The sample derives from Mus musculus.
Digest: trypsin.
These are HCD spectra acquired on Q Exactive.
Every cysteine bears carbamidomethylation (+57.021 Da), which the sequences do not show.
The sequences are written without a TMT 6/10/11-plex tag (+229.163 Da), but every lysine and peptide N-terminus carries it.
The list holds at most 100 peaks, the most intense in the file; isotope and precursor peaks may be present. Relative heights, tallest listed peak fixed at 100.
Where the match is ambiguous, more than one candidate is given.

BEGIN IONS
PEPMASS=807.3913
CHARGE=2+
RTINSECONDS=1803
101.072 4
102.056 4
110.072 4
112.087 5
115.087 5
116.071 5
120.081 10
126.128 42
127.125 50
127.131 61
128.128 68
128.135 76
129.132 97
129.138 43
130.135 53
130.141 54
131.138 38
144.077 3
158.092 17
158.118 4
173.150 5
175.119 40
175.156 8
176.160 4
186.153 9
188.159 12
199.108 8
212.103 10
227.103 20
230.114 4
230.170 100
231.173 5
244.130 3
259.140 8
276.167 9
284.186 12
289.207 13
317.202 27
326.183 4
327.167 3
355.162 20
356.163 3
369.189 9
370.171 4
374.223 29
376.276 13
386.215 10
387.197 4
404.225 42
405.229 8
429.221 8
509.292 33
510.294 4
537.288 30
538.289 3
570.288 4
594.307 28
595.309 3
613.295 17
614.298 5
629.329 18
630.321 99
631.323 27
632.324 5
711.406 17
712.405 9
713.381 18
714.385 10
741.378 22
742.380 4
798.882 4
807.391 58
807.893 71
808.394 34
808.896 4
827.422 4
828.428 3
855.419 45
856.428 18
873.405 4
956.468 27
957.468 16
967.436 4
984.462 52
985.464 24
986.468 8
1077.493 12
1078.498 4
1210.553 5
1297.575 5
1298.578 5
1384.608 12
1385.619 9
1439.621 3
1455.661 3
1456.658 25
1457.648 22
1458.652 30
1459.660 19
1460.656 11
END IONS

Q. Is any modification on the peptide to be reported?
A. None to report.

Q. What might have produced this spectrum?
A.
- SGYGFNEPEQTR | almost certain, 99%

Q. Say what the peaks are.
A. Q immonium 101.07, E immonium 102.06, R-NH3 immonium 112.09, F immonium 120.08, tag reporter 126.13, tag reporter 127.13, tag reporter 127.13, tag reporter 128.13, tag reporter 128.14, tag reporter 129.13, tag reporter 129.14, tag reporter 130.14, tag reporter 130.14, tag reporter 131.14, y_1-NH3+ 158.09, y_1+ 175.12, int. EP-CO 199.11, int. QT-H2O 212.10, int. EP 227.10, int. QT 230.11, whole tag 230.17, whole tag 13C 231.17, y_2-NH3+ 259.14, y_2+ 276.17, a_1+ 289.21, b_1+ 317.20, int. PEQ 355.16, int. PEQ 13C 356.16, b_2+ 374.22, y_3-H2O+ 386.22, y_3-NH3+ 387.20, y_3+ 404.23, y_3+ 13C 405.23, a_3+ 509.29, a_3+ 13C 510.29, b_3+ 537.29, b_3+ 13C 538.29, b_4+ 594.31, b_4+ 13C 595.31, y_5-NH3+ 613.30, y_5-NH3+ 13C 614.30, y_5+ 630.32, y_5+ 13C 631.32, y_5+ 13C2 632.32, a_5+ 713.38, a_5+ 13C 714.39, b_5+ 741.38, b_5+ 13C 742.38, p-NH3++ 798.88, p++ 807.39, p++ 13C 807.89, p++ 13C2 808.39, p++ 13C3 808.90, a_6+ 827.42, a_6+ 13C 828.43, b_6+ 855.42, b_6+ 13C 856.43, y_7+ 873.41, a_7+ 956.47, a_7+ 13C 957.47, b_7-NH3+ 967.44, b_7+ 984.46, b_7+ 13C 985.46, b_7+ 13C2 986.47, y_9+ 1077.49, y_9+ 13C 1078.50, b_9+ 1210.55, y_11+ 1297.58, y_11+ 13C 1298.58